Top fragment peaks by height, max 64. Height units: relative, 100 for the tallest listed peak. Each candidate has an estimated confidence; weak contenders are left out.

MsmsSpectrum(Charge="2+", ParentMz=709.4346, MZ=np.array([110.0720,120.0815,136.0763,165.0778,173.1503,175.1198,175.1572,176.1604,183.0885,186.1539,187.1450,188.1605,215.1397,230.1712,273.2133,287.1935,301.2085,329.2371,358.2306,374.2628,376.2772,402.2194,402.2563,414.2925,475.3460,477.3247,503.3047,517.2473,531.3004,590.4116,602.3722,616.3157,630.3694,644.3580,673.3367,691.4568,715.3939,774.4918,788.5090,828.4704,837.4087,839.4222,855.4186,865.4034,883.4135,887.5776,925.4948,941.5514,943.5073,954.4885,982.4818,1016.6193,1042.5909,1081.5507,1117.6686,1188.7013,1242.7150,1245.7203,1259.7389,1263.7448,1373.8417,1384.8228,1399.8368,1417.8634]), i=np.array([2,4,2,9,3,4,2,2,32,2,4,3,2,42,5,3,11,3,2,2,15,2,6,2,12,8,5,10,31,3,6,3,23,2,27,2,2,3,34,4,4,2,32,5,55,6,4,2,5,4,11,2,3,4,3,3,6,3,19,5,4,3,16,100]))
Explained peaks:
1417.8634,precursor
230.1712,whole tag
788.5090,y(5)
531.3004,b(3)
630.3694,b(4)
376.2772,y(1)
301.2085,b(1)
477.3247,y(2)
602.3722,a(4)
402.2563,b(2)
887.5776,y(6)
273.2133,a(1)
503.3047,a(3)
828.4704,b(6)
1117.6686,y(8)
590.4116,y(3)
1016.6193,y(7)
941.5514,b(7)
691.4568,y(4)
374.2628,a(2)
Candidate sequences:
1) [TMT6plex]-ATEVPTLTK[TMT6plex]	99%
Modified residues: a TMT 6/10/11-plex tag on the N-terminus and a TMT 6/10/11-plex tag on K9
Chemical formula: C58[13C]8H114N12[15N]2O19
Calculated mass: 1416.8594 Da
Mass error: -3.3 ppm
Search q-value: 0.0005
Protein match: Integration host factor subunit alpha (ihfA, A0AAE6DFQ9)
Residues: 34-42
Stretches of unproven order: none

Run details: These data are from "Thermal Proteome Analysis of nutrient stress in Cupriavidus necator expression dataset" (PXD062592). Sample source (organism): Cupriavidus necator H16. Cells lysed in urea or heated over a 30–100 °C gradient then lysed; tryptic digestion, TMT-10plex labelling for thermal profiling; nano-LC C18, 300 min gradient; Q Exactive positive mode, top-12 DDA HCD; MaxQuant search. Conditions of this sample: strain: H16; material: cells. The peptides come from proteins digested with trypsin. Instrument used: Q Exactive. The peak lists were processed by MaxQuant, which moves fragments of known charge to their 1+ m/z.